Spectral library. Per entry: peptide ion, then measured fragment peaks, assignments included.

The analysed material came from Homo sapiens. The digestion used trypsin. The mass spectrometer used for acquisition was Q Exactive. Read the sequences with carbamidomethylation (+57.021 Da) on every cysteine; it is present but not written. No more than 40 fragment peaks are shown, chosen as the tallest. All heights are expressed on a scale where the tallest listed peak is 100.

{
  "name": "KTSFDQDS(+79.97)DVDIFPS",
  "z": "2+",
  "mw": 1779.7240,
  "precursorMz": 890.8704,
  "ms2": {"579.280": [14, "b5"], "610.758": [9, "b11-H3PO4^2+"], "707.332": [8, "b6"], "822.367": [9, "b7"], "1006.405": [16, "b9-H3PO4"], "1104.438": 24, "1202.481": [28, "y10"], "1220.503": [78, "b11-H3PO4"], "1305.603": 15, "1318.483": [100, "b11"], "1333.591": [63, "b12-H3PO4"], "1431.565": [34, "b12"], "1462.641": 34, "1480.661": [96, "b13-H3PO4"]}
}
Match confidence: 0.99